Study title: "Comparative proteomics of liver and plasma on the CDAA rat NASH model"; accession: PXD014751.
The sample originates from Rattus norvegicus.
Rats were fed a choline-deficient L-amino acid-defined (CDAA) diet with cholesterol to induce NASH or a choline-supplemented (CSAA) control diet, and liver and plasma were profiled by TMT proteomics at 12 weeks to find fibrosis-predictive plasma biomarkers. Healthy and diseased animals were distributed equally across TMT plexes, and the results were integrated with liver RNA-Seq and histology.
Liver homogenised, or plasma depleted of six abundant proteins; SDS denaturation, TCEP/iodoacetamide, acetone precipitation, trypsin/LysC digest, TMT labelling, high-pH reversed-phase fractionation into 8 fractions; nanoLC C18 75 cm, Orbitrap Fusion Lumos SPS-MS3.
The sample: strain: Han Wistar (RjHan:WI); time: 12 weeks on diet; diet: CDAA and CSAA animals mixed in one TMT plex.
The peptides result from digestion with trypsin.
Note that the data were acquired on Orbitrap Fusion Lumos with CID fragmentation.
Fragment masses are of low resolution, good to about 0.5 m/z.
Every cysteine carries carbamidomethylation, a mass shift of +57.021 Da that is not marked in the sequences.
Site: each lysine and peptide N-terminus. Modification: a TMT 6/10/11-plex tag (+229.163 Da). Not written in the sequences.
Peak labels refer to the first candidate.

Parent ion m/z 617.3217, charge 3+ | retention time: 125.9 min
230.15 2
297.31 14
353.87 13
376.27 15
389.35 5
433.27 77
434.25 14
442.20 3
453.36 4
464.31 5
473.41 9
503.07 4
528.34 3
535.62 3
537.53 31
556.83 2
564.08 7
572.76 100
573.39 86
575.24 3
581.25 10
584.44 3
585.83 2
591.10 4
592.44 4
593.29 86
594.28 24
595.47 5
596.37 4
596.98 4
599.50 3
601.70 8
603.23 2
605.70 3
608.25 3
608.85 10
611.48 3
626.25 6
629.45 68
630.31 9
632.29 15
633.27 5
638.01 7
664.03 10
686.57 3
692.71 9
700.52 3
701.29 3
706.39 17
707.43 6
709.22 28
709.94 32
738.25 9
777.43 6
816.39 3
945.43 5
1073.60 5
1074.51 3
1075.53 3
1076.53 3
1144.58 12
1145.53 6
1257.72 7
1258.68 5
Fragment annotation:
- 376.27: y1 +K
- 433.27: y2 +G
- 593.29: y3 +C
- 297.31: y3^2
- 706.39: y4 +L
- 353.87: y4^2
- 777.43: y5 +A
- 389.35: y5^2
- 453.36: y6^2 +Q
- 632.29: b3 +LCE
- 816.39: b5 +PS
- 945.43: b6 +E
- 473.41: b6^2
- 1073.60: b7 +Q
- 537.53: b7^2
- 1144.58: b8 +A
- 572.76: b8^2
- 1257.72: b9 +L
- 629.45: b9^2
- 709.22: b10^2 +C
- 738.25: b11^2 +G
- 464.31: b6-H2O^2
- 528.34: b7-H2O^2
- 434.25: y2 iso1
- 594.28: y3 iso1
- 633.27: b3 iso1
- 707.43: y4 iso1
- 1074.51: b7 iso1
- 1145.53: b8 iso1
- 1258.68: b9 iso1
Top hit: LCEPSEQALCGK
P(correct): 99%
PTMs: only the fixed ones; Molecular formula: C72[13C]8H134N18[15N]2O25S2; Calculated mass: 1848.9480 Da; Matched intensity: 69%; Bonds covered: 8 of 11; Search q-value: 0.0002